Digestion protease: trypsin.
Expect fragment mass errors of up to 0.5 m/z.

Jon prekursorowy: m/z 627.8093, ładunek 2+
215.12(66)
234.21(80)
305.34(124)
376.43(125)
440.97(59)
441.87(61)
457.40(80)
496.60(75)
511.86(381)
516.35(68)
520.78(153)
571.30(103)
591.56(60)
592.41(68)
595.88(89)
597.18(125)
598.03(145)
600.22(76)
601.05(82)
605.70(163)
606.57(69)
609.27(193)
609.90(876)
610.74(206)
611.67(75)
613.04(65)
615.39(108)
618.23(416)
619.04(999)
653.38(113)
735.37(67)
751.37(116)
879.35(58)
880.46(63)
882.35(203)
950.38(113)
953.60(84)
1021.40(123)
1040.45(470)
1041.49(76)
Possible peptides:
1. ITSAM[+15.9949]EMVAASK (prob. 75%)
2. ITSAMEM[+15.9949]VAASK (prob. 25%)
Peak assignments under the best match: b2 (215.12); y2 (234.21); y3 (305.34); y4 (376.43); y8^2 (441.87); y5-H2O (457.40); y10-H2O^2 (511.86); y10^2 (520.78); y11^2 (571.30); precursor-H2O^2 (619.04); y7 (735.37); b8 (879.35); y8 (882.35); b9 (950.38); y9 (953.60); b10 (1021.40); y10 (1040.45); y10 13C (1041.49)